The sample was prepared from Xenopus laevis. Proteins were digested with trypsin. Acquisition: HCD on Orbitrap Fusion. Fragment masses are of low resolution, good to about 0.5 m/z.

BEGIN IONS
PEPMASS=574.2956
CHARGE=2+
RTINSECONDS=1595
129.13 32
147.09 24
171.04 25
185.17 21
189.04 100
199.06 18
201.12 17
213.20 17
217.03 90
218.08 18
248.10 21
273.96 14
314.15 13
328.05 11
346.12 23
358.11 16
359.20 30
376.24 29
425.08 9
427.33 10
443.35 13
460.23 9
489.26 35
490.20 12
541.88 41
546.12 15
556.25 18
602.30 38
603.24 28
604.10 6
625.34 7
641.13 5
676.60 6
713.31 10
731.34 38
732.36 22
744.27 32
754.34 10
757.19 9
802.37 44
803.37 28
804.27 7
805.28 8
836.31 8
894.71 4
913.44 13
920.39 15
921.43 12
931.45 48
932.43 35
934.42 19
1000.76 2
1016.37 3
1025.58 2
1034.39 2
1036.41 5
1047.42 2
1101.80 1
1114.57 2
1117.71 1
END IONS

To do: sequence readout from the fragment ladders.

The precursor at m/z 574.2956 with charge 2+ has a neutral mass of 1146.577 Da.

Stepping through the y ions from the C-terminus, beginning from water plus a proton (19.018):
y1 147.09: +128.07 = K/Q
y2 248.10: +101.01 = T
y3 376.24: +128.14 = K/Q
y4 489.26: +113.02 = L/I
y5 602.30: +113.04 = L/I
y6 731.34: +129.04 = E
y7 802.37: +71.03 = A
y8 931.45: +129.08 = E
Subtract the last y ion from the whole peptide (MH+): 216.13 = a gap that could be C + L/I, or D + T, or E + S

Starting from a proton (1.007), the b series reads from the N-terminus:
b2 217.03: +216.02 = a gap that could be C + L/I, or D + T, or E + S
b3 346.12: +129.09 = E
b5 546.12: +200.00 = a gap that could be A + E, or C + P, or L/I + S, or T + V

Reading, N- to C-terminus: {216.02}EAELL(K/Q)T(K/Q) (unresolved stretches are given as masses). Any L could be I.

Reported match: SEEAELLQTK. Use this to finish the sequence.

216.02 = SE (calculated 216.075)
Total: 1146.577 Da calculated, 1146.577 Da from the precursor.

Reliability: very high, 99%
Interpreted peaks:
129.13 → y1-H2O
147.09 → y1
189.04 → a2
199.06 → b2-H2O
217.03 → b2
248.10 → y2
328.05 → b3-H2O
346.12 → b3
358.11 → y3-H2O
359.20 → y3-NH3
376.24 → y3
489.26 → y4
490.20 → y4 13C
546.12 → b5
602.30 → y5
641.13 → b6-H2O
731.34 → y6
732.36 → y6 13C
754.34 → b7-H2O
802.37 → y7
803.37 → y7 13C
913.44 → y8-H2O
931.45 → y8
932.43 → y8 13C